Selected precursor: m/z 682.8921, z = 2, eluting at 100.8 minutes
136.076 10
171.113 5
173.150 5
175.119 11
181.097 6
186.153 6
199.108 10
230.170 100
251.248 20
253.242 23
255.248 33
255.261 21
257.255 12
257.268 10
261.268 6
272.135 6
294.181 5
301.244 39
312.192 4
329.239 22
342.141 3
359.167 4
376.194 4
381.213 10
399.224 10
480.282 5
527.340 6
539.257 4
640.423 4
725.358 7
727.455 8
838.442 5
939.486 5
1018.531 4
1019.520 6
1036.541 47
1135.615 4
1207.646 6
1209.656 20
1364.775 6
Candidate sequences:
- [+229.1629]-VPTISVYSNR	confident
Mods: a TMT 6/10/11-plex tag on the N-terminus | Chemical formula: C58[13C]4H102N15[15N]O18 | Theoretical neutral mass: 1363.7663 Da | Cleavages seen: 8 of 9 | Measured neutral mass: 1363.770 Da | Order not fixed by the main ion series: S8-N9
Peak annotations: 136.076 = imm(Y); 175.119 = y1; 230.170 = whole tag; 272.135 = y2-17; 294.181 = internal-PTI-18; 301.244 = a1; 312.192 = internal-PTI; 329.239 = b1; 359.167 = y3-17; 376.194 = y3; 399.224 = internal-PTIS; 527.340 = b3; 539.257 = y4; 640.423 = b4; 725.358 = y6; 727.455 = b5; 838.442 = y7; 939.486 = y8; 1018.531 = y9-18; 1019.520 = y9-17; 1036.541 = y9; 1364.775 = p

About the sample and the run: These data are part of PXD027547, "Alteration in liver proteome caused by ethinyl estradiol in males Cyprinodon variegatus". In terms of species, the sample is from Cyprinodon variegatus. Recorded for this sample: run type: fraction series; material: liver; sex: male; TMT mix: 5 ethinyl estradiol 100 ng/L pools and 5 solvent control (DMSO) pools; time: 7 days exposure. The proteins were cleaved with trypsin. Instrument used: LTQ Orbitrap Elite.